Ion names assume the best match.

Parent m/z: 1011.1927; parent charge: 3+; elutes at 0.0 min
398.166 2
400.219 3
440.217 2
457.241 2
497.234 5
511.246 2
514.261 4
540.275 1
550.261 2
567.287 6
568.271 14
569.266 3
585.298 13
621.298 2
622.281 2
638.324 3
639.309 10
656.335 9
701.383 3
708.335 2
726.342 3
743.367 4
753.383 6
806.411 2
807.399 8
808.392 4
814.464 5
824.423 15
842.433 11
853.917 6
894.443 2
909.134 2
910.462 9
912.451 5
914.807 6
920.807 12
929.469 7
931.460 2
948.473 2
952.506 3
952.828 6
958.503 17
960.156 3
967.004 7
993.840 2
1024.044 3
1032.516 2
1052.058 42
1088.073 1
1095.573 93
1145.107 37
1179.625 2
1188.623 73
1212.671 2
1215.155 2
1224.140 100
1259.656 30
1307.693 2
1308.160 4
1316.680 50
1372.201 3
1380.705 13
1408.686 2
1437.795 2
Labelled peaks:
b4: 400.22
b5-NH3: 497.23
b5: 514.26
b6-H2O: 567.29
b6-NH3: 568.27
b6: 585.30
b7-H2O: 638.32
b7-NH3: 639.31
b7: 656.34
y6: 701.38
b8-NH3: 726.34
b8: 743.37
y7: 814.46
b9-H2O: 824.42
b9: 842.43
y15++: 853.92
y16++: 910.46
y26+++: 920.81
b10: 929.47
y27+++: 958.50
y17++: 967.00
y19++: 1052.06
y20++: 1095.57
y21++: 1145.11
y22-H2O++: 1179.63
y22++: 1188.62
y23++: 1224.14
y24++: 1259.66
y25-NH3++: 1308.16
y25++: 1316.68
y26-NH3++: 1372.20
y26++: 1380.71
Proposed sequence: SALQNAASVSGLLLTTEVMICDIPEKEAK
Estimated confidence: 0.99
Modified residues: none
Chemical formula: C130H223N33O45S2
Matched intensity: 87%
Bond coverage: 14 of 28
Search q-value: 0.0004

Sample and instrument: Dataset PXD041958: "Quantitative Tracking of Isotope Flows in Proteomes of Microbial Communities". Conditions of this sample: organism: acid mine drainage microbial community; material: biofilm; time: time point 0; setting: laboratory bioreactor, 40 °C, aerobic. Digestion was done with trypsin. How were the spectra acquired? On LTQ Orbitrap Velos, using CID.